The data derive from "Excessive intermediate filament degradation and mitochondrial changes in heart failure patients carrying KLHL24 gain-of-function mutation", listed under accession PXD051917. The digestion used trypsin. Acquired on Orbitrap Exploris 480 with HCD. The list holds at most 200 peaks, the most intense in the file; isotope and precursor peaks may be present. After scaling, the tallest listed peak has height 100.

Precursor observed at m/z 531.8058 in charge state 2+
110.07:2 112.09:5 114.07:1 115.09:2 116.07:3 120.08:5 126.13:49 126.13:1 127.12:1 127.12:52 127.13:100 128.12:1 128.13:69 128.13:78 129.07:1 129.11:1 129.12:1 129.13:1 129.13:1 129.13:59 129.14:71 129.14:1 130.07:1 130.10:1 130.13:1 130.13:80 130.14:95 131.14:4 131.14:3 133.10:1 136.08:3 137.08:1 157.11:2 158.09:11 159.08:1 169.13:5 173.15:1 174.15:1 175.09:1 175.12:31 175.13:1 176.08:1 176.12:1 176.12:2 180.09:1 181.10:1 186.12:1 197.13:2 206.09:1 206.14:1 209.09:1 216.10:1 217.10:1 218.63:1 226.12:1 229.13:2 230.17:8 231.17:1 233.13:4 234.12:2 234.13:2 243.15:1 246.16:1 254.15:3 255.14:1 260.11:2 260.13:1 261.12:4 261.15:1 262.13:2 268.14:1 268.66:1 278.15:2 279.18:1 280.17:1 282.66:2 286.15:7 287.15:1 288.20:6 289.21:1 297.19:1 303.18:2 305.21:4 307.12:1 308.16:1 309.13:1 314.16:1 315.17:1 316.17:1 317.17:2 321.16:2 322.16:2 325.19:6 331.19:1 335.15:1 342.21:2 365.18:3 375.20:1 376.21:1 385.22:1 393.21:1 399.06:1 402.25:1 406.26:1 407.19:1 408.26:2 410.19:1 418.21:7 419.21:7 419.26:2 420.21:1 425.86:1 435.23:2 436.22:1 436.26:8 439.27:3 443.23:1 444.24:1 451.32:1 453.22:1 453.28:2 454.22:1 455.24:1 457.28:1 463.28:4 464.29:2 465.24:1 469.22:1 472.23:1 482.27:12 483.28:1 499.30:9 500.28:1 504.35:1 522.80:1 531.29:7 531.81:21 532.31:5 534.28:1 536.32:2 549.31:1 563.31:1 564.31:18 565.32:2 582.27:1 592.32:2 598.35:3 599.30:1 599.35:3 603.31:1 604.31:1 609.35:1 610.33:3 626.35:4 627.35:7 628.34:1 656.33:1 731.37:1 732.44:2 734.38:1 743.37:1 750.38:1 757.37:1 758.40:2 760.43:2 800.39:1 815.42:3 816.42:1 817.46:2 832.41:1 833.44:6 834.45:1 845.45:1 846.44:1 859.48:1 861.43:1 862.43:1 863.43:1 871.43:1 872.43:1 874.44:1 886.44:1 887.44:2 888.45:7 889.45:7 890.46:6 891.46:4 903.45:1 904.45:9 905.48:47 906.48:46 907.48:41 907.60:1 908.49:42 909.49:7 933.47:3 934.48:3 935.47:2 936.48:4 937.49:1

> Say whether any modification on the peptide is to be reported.
Yes, the peptide has a TMTpro tag on the N-terminus.

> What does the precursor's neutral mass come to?
1061.597 Da, where the mass equals 2 times (m/z − 1.00728).

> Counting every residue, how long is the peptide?
7 amino acid residues.

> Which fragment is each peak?
175.12 is y1 +R, 246.16 is y2 +A, 303.18 is y3 +G, 402.25 is y4 +V, 499.30 is y5 +P, 627.35 is y6 +Q, 436.26 is b1 +[TMTpro]-M, 564.31 is b2 +Q, 760.43 is b4 +PV, 817.46 is b5 +G, 157.11 is y1-H2O, 158.09 is y1-NH3, 229.13 is y2-NH3, 286.15 is y3-NH3, 385.22 is y4-NH3, 482.27 is y5-NH3, 610.33 is y6-NH3, 408.26 is a1, 536.32 is a2, 732.44 is a4, 522.80 is prec-H2O++, 531.81 is prec++, 254.15 is internal PVG, 325.19 is internal QPV, 112.09 is immonium R-NH3, 129.11 is immonium R, 305.21 is tag ion, 126.13 is reporter ion, 126.13 is reporter ion, 127.12 is reporter ion, 127.12 is reporter ion, 127.13 is reporter ion, 128.12 is reporter ion, 128.13 is reporter ion, 128.13 is reporter ion, 129.13 is reporter ion, 129.13 is reporter ion, 129.13 is reporter ion, 129.14 is reporter ion, 129.14 is reporter ion, 130.13 is reporter ion, 130.13 is reporter ion, 130.14 is reporter ion, 131.14 is reporter ion, 131.14 is reporter ion, 287.15 is y3-NH3 iso1, 483.28 is y5-NH3 iso1, 532.31 is prec++ iso1, 565.32 is b2 iso1

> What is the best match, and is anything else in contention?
{"[TMTpro]-MQPVGAR": "probable, 95%"}

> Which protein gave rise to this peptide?
Synaptopodin 2-like protein (SYNPO2L, Q9H987), residues 687 to 693.